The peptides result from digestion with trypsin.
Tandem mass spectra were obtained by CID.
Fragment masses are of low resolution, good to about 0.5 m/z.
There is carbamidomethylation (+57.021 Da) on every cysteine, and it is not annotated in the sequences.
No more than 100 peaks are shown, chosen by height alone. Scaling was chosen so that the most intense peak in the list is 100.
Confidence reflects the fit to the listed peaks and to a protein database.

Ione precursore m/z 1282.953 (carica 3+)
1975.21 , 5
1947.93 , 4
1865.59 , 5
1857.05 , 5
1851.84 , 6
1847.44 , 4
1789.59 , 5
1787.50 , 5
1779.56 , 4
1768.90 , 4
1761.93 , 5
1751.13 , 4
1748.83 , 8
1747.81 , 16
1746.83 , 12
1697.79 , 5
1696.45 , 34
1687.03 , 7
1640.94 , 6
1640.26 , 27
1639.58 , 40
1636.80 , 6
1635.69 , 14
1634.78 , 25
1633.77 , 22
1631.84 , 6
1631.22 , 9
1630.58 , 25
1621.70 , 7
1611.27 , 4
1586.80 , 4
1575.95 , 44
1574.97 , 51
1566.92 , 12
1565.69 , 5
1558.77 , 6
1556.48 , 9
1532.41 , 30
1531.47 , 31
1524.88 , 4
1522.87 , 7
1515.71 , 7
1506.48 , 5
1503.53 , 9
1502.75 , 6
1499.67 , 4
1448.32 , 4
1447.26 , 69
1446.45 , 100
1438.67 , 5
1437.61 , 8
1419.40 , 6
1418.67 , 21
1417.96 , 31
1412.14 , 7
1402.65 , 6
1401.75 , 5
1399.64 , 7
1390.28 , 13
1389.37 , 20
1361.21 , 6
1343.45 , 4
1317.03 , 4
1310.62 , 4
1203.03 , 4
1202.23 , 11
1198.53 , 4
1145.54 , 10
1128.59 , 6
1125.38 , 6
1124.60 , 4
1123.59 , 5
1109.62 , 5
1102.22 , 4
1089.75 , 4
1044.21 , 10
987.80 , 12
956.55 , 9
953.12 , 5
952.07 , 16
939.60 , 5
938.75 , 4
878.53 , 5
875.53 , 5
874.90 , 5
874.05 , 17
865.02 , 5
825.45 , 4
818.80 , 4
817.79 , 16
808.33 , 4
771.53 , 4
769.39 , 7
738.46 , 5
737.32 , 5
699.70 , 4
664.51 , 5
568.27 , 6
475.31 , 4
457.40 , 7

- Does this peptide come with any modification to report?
  No modifications to list.

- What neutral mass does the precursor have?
  From (m/z − 1.00728) × 3 we get 3845.837 Da.

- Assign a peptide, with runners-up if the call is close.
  {"IASGQIESGIGGGTDTNSDIAGVLPHEFSWIMMEAQK": "near certain"}

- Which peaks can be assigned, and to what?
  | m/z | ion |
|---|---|
| 475.31 | y4 |
| 737.32 | y6 |
| 1123.59 | y9 |
| 1399.64 | y11 |
| 1633.77 | y13 |
| 817.79 | y13^2+ |
| 1746.83 | y14 |
| 952.07 | y16^2+ |
| 987.80 | y17^2+ |
| 1044.21 | y18^2+ |
| 1145.54 | y20^2+ |
| 1202.23 | y21^2+ |
| 1389.37 | y25^2+ |
| 1417.96 | y26^2+ |
| 1446.45 | y27^2+ |
| 1502.75 | y28^2+ |
| 1531.47 | y29^2+ |
| 1574.97 | y30^2+ |
| 1639.58 | y31^2+ |
| 956.55 | b10 |
| 1558.77 | b17 |
| 825.45 | b9-H2O |
| 1109.62 | b13-H2O |
| 874.05 | y14^2+ or y23^3+ |
| 1630.58 | y31-H2O^2+ or y31-NH3^2+ |
| 1124.60 | y9 isotope |
| 1634.78 | y13 isotope |
| 1747.81 | y14 isotope |

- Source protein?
  Acetyl-CoA acetyltransferase (B9G79_08785, A0A1Z3N869, Bdellovibrio bacteriovorus), residues 108 to 144.

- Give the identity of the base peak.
  The peak at m/z 1446.45 belongs to y27^2+, i.e. the last 27 residues (GGGTDTNSDIAGVLPHEFSWIMMEAQK), charge 2+.